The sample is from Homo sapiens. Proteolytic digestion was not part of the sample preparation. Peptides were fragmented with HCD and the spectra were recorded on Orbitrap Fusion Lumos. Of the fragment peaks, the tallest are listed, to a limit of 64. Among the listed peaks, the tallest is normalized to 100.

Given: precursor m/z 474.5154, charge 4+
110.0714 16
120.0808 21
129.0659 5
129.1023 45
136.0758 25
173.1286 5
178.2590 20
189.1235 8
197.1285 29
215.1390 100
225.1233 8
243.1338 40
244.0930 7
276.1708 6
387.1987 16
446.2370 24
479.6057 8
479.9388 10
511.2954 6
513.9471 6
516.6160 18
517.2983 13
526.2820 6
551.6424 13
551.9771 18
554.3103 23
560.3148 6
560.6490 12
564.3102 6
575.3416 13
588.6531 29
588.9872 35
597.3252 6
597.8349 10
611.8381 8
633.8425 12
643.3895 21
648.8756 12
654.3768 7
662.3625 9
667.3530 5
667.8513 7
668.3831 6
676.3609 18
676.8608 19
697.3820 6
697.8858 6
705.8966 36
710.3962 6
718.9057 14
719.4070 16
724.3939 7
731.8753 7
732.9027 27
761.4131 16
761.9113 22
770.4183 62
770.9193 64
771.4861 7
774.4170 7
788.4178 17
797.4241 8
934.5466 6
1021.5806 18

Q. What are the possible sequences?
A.
#1 IEIENFKSYKGRQIIG (near certain)

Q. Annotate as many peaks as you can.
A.
189.1235 y2
643.3895 y6
771.4861 y7
934.5466 y8
1021.5806 y9
511.2954 y9(2+)
575.3416 y10(2+)
648.8756 y11(2+)
705.8966 y12(2+)
770.4183 y13(2+)
513.9471 y13(3+)
551.6424 y14(3+)
243.1338 b2
797.4241 b13(2+)
697.3820 y12-17(2+)
761.4131 y13-18(2+)
761.9113 y13-17(2+)
225.1233 b2-18
724.3939 b12-18(2+)
788.4178 b13-18(2+)
215.1390 a2
244.0930 int(EN)
276.1708 int(FK)
120.0808 Imm-F
136.0758 Imm-Y
551.9771 y14(3+) isotope
697.8858 y12-17(2+) isotope
770.9193 y13(2+) isotope

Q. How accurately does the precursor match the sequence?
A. The calculated value is m/z 474.5151, and the resulting error is +0.7 ppm.